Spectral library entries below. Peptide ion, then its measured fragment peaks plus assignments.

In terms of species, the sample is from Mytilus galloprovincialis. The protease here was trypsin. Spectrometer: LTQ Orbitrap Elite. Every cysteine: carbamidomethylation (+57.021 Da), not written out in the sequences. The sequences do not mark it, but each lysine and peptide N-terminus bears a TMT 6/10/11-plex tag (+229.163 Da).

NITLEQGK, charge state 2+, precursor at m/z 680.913
m/z 110.0713 intensidad 5
m/z 136.0761 intensidad 3
m/z 173.1500 intensidad 3
m/z 175.1192 intensidad 6
m/z 188.1595 intensidad 5
m/z 230.1705 intensidad 57 intact tag
m/z 253.2420 intensidad 87
m/z 257.2555 intensidad 98
m/z 259.2626 intensidad 8
m/z 259.2745 intensidad 100
m/z 316.2184 intensidad 7 a1+
m/z 344.2133 intensidad 27 b1+
m/z 349.3060 intensidad 3
m/z 376.2763 intensidad 12 y1+
m/z 429.3028 intensidad 10 a2+
m/z 433.2973 intensidad 11 y2+
m/z 457.2978 intensidad 15 b2+
m/z 535.2728 intensidad 3
m/z 539.3405 intensidad 4
m/z 558.3455 intensidad 16 b3+
m/z 561.3571 intensidad 12 y3+
m/z 643.4360 intensidad 3 a4+
m/z 671.4299 intensidad 7 b4+
m/z 690.3995 intensidad 16 y4+
m/z 772.4751 intensidad 3 a5+
m/z 800.4714 intensidad 16 b5+
m/z 803.4836 intensidad 12 y5+
m/z 817.5047 intensidad 3
m/z 822.4207 intensidad 3
m/z 904.5326 intensidad 18 y6+
m/z 928.5256 intensidad 3 b6+
m/z 986.5461 intensidad 3
m/z 1017.6152 intensidad 7 y7+
m/z 1131.6501 intensidad 8
m/z 1186.6764 intensidad 2
m/z 1189.6646 intensidad 3
m/z 1202.7078 intensidad 8
m/z 1203.7067 intensidad 42
m/z 1205.7019 intensidad 9
m/z 1207.6929 intensidad 3
Estimated probability: 99%

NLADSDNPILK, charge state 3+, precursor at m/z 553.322
m/z 110.0707 intensidad 12
m/z 175.1185 intensidad 75
m/z 183.1490 intensidad 17
m/z 211.1437 intensidad 12
m/z 230.1696 intensidad 48 intact tag
m/z 251.2469 intensidad 62
m/z 255.2610 intensidad 64
m/z 257.2547 intensidad 66
m/z 259.2742 intensidad 72
m/z 261.2680 intensidad 76
m/z 283.1037 intensidad 10
m/z 365.2383 intensidad 13
m/z 376.2748 intensidad 23 y1+
m/z 393.2333 intensidad 27
m/z 457.2975 intensidad 11 b2+
m/z 464.3059 intensidad 10
m/z 465.2662 intensidad 12
m/z 489.3591 intensidad 45 y2+
m/z 492.3019 intensidad 74
m/z 528.3313 intensidad 17 b3+
m/z 596.3411 intensidad 10
m/z 613.3638 intensidad 50
m/z 643.3607 intensidad 25 b4+
m/z 674.4471 intensidad 12
m/z 702.4362 intensidad 41
m/z 712.4357 intensidad 10
m/z 845.4152 intensidad 36 b6+
m/z 875.4997 intensidad 22
m/z 876.7479 intensidad 10
m/z 930.5432 intensidad 17
m/z 942.4326 intensidad 11 b7-NH3+
m/z 946.5328 intensidad 14
m/z 947.5283 intensidad 100
m/z 949.5411 intensidad 40
m/z 959.4592 intensidad 44 b7+
m/z 1039.1467 intensidad 12
m/z 1419.7654 intensidad 13
m/z 1467.8933 intensidad 14
m/z 1544.4771 intensidad 13
m/z 1580.4362 intensidad 15
Estimated probability: 99%

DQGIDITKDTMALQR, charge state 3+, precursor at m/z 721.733
m/z 110.0710 intensidad 9
m/z 175.1188 intensidad 22 y1+
m/z 188.1595 intensidad 8
m/z 230.1699 intensidad 51 intact tag
m/z 251.2472 intensidad 79
m/z 257.2548 intensidad 100
m/z 259.2625 intensidad 6
m/z 259.2745 intensidad 95
m/z 286.1506 intensidad 4 y2-NH3+
m/z 345.1972 intensidad 13 b1+
m/z 376.2746 intensidad 5
m/z 416.2693 intensidad 5
m/z 473.2552 intensidad 8 b2+
m/z 515.3375 intensidad 4
m/z 530.2758 intensidad 12 b3+
m/z 574.3412 intensidad 4 internal TKD
m/z 615.3680 intensidad 9 a4+
m/z 643.3585 intensidad 6 b4+
m/z 719.3851 intensidad 28 y6+
m/z 736.4521 intensidad 10
m/z 758.3871 intensidad 44 b5+
m/z 834.4150 intensidad 13 y7+
m/z 871.4717 intensidad 11 b6+
m/z 952.4623 intensidad 4
m/z 972.5150 intensidad 7 b7+
m/z 1103.6345 intensidad 4
m/z 1191.6730 intensidad 6 y8+
m/z 1248.6771 intensidad 9
m/z 1284.6304 intensidad 11
m/z 1286.6467 intensidad 13
m/z 1292.7092 intensidad 4 y9+
m/z 1293.7219 intensidad 4 y9+ iso1
m/z 1364.7095 intensidad 5
m/z 1634.9368 intensidad 4
m/z 1647.8425 intensidad 5
m/z 1847.9131 intensidad 4
m/z 1848.9161 intensidad 23
m/z 1850.9109 intensidad 8
m/z 1853.9135 intensidad 7
m/z 2006.0507 intensidad 20
Estimated probability: 99%

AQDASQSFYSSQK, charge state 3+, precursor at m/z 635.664
m/z 101.0707 intensidad 9 imm Q
m/z 110.0713 intensidad 21
m/z 120.0807 intensidad 88 imm F
m/z 136.0753 intensidad 65 imm Y
m/z 198.0874 intensidad 11
m/z 207.1129 intensidad 12
m/z 230.1700 intensidad 49 intact tag
m/z 253.2417 intensidad 78
m/z 257.2551 intensidad 76
m/z 259.2740 intensidad 74
m/z 283.1444 intensidad 9
m/z 376.2755 intensidad 45 y1+
m/z 429.2652 intensidad 10 b2+
m/z 487.3064 intensidad 14 y2-NH3+
m/z 504.3339 intensidad 17 y2+
m/z 544.2928 intensidad 100 b3+
m/z 555.2985 intensidad 12
m/z 591.3651 intensidad 30 y3+
m/z 615.3293 intensidad 62 b4+
m/z 642.3771 intensidad 10
m/z 674.3654 intensidad 14 a5+
m/z 678.3988 intensidad 78 y4+
m/z 684.3533 intensidad 34 b5-H2O+
m/z 702.3589 intensidad 45 b5+
m/z 802.4225 intensidad 13 a6+
m/z 830.4182 intensidad 49 b6+
m/z 841.4629 intensidad 44 y5+
m/z 899.4361 intensidad 49 b7-H2O+
m/z 917.4497 intensidad 52 b7+
m/z 1037.5243 intensidad 11
m/z 1063.3728 intensidad 9
m/z 1101.4888 intensidad 11
m/z 1247.1311 intensidad 9
m/z 1322.3854 intensidad 11
m/z 1351.3765 intensidad 9
m/z 1405.4521 intensidad 11
m/z 1470.9573 intensidad 9
m/z 1646.4705 intensidad 11
m/z 1685.5127 intensidad 11
m/z 1905.6014 intensidad 11
Estimated probability: 99%